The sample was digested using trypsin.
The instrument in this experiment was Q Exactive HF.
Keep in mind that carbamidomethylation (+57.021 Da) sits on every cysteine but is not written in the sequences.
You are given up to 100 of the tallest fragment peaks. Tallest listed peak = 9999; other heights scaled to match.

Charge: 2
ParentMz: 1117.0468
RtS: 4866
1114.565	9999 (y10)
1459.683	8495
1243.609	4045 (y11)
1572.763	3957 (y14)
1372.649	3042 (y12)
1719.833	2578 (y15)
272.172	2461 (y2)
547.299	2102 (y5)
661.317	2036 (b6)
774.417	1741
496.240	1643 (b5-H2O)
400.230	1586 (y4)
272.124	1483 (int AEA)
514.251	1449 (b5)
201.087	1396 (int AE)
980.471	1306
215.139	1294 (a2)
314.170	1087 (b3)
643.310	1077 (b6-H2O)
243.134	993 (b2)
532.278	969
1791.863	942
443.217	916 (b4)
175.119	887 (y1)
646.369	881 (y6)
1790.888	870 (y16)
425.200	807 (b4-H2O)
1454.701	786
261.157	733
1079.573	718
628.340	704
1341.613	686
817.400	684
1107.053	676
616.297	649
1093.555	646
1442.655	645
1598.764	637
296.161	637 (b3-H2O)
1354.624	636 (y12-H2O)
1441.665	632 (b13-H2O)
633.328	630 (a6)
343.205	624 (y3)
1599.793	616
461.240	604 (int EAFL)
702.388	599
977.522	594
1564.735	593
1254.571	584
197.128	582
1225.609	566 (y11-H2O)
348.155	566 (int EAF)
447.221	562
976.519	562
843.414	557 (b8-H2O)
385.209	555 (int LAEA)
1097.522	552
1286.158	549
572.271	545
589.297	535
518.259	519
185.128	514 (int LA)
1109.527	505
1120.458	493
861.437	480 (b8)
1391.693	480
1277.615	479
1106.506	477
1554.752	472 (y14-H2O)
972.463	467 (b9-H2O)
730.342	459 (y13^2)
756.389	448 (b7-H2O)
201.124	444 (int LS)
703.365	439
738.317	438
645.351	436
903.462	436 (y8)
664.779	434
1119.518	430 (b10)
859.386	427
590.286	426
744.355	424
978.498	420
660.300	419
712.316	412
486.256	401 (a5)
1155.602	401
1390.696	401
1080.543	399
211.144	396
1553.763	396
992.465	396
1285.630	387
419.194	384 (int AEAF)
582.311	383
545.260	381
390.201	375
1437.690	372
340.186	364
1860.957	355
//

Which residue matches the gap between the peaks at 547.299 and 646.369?
The gap equals 99.070 and corresponds to valine (V), which has a residue mass of 99.068.

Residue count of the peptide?
Peptide length = 20 residues.

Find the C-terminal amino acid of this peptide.
Arginine (R)

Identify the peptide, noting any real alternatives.
* ELAEAFLSEEPNEQVFGAPR (very high)

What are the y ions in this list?
y1, y2, y3, y4, y5, y6, y8, y10, y11, y12, y13, y14, y15 and y16.

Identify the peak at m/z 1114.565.
It is y10 at m/z 1114.565: the last 10 residues (PNEQVFGAPR), charge 1+.

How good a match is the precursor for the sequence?
Taking 1117.0422 as the calculated m/z, the error equals +4.1 ppm.